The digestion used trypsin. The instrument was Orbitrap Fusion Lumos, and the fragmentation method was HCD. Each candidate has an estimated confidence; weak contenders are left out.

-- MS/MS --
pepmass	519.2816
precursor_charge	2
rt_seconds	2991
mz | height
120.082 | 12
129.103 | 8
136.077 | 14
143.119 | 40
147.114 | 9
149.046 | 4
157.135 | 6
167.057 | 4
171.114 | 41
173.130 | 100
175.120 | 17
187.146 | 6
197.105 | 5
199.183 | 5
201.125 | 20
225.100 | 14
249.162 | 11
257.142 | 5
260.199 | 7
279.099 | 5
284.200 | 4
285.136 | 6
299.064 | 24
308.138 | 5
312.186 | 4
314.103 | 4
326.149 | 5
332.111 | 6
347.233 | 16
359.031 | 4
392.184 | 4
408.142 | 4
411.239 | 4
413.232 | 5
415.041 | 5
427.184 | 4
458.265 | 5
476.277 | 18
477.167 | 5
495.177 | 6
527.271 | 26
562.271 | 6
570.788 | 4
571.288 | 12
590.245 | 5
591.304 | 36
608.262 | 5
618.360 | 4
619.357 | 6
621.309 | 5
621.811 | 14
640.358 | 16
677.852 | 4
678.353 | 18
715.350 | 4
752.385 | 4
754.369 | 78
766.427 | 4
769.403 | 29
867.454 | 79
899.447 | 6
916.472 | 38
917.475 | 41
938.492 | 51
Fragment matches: y1 = 147.114; y2 = 260.199; y3 = 347.233; y4 = 476.277; y5 = 591.304; y6 = 754.369; y7 = 867.454; y8 = 938.492; b2 = 171.114; b3 = 284.200; y1-18 = 129.103; y4-18 = 458.265; a2 = 143.119; int. YD = 279.099; int. DES-18 = 314.103; int. DES = 332.111; int. LYD = 392.184; int. YDE = 408.142; int. YDES = 495.177; imm. Y = 136.077
Top hit: VALYDESLK - 0.99
Formula: C47H76N10O16
Theoretical neutral mass: 1036.5441 Da
Precursor error: +4.4 ppm
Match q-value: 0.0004
Probably co-isolated: SLLTSHFEINTHR, charge 3, m/z 518.94; its peaks: y1 = 175.120; b2 = 201.125; y3 = 413.232; y4 = 527.271; y5 = 640.358; y6 = 769.403; y7 = 916.472